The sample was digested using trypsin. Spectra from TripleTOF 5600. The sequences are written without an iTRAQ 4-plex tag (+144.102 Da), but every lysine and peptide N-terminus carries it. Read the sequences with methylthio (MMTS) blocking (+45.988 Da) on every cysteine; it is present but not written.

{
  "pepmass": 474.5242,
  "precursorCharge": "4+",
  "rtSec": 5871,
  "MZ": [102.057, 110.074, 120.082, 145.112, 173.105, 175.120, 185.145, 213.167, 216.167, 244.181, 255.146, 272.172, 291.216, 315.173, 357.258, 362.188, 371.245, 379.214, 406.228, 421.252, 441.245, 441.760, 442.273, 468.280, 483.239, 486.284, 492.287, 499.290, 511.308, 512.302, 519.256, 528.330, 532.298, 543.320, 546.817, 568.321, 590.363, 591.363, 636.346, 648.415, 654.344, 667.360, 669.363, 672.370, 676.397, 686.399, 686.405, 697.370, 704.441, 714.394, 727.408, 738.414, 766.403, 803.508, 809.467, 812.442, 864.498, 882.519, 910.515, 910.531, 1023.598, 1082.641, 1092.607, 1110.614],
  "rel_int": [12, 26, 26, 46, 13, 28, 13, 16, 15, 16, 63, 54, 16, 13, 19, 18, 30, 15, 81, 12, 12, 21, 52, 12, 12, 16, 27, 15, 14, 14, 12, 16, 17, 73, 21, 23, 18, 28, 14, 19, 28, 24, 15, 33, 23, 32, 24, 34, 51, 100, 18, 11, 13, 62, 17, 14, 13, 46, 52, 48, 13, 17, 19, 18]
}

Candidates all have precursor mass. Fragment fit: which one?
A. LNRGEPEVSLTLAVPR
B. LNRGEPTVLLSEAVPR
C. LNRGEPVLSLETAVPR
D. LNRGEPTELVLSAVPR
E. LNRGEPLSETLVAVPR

Chosen: C (LNRGEPVLSLETAVPR). Ion types: b and y; matched: 8 for A, 8 for B, 12 for C, 8 for D and 9 for E.

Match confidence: firm
Peak annotations: 714.394 b5; 406.228 b6^2; 543.320 y5; 255.146 y2-17; 272.172 y2; 910.515 b7; 442.273 y4; 882.519 a7; 697.370 b5-17; 672.370 y6; 686.399 a5; 654.344 y6-18; 175.120 y1; 568.321 b4-17; 546.817 b9-18^2; 1092.607 b9-18; 727.408 b12^2; 528.330 b3; 512.302 b8^2; 511.308 b3-17; 1023.598 b8